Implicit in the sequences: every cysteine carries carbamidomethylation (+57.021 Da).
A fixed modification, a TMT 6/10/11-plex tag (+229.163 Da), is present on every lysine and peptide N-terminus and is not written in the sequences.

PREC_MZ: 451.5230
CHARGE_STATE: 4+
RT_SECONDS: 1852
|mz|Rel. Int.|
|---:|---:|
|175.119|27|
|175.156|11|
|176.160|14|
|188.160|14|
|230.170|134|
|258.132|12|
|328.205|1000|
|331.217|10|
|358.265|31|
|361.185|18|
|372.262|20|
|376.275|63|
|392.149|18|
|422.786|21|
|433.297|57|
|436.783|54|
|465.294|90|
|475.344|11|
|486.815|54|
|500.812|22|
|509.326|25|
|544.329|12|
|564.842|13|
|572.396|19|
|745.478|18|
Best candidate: KGVEGAQNQGK
Confidence: 0.99
Modifications: only the fixed ones; Molecular formula: C69[13C]12H138N19[15N]3O23; Monoisotopic mass: 1802.0619 Da; Precursor mass error: +0.6 ppm; Bond coverage: 7 of 10; Neutral mass: 1802.063 Da; Order not fixed by the main ion series: K1-V3, N8-Q9
Peak identities:
- 376.28: y1
- 433.30: y2
- 372.26: b3 2+
- 436.78: b4 2+
- 465.29: b5 2+
- 500.81: b6 2+
- 564.84: b7 2+
- 358.27: y1-H2O
- 544.33: y3-NH3
- 230.17: tag ion

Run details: Species of origin: Mus musculus. The sample: material: liver. The protein sample was treated with trypsin for digestion. Run on Q Exactive HF.